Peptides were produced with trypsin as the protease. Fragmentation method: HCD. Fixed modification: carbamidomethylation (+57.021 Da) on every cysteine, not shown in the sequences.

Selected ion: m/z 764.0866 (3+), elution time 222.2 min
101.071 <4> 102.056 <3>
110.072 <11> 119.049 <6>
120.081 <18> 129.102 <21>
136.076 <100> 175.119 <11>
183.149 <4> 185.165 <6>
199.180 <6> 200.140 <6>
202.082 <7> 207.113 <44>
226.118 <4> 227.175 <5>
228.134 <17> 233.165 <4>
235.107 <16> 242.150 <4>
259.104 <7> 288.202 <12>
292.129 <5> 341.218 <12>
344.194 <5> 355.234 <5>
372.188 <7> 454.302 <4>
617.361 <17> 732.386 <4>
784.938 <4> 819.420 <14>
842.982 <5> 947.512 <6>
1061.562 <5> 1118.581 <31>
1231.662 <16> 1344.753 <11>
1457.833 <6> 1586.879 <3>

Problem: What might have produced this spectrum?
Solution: YAGSNIVQLLIGNKSDLSELR
Match confidence: very high, 99%

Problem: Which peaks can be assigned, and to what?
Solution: 101.071 is immonium Q, 102.056 is immonium E, 136.076 is immonium Y, 175.119 is y1, 199.180 is int(LL-CO), 200.140 is int(NI-CO), 202.082 is int(SN), 207.113 is a2, 227.175 is int(LL), 228.134 is int(NI), 235.107 is b2, 242.150 is int(QL), 259.104 is int(GSN), 288.202 is y2, 292.129 is b3, 341.218 is int(IVQ), 355.234 is int(QLL), 372.188 is int(GSNI), 454.302 is int(IVQL), 617.361 is y5, 732.386 is y6, 784.938 is y14-NH3^2+, 819.420 is y7, 842.982 is y15^2+, 947.512 is y8, 1061.562 is y9, 1118.581 is y10, 1231.662 is y11, 1344.753 is y12, 1457.833 is y13

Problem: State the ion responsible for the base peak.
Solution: The ion immonium Y gives the peak at m/z 136.076; it corresponds to the immonium ion of tyrosine.

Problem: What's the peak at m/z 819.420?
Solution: The signal at m/z 819.420 corresponds to y7, namely the last 7 residues (SDLSELR), charge 1+.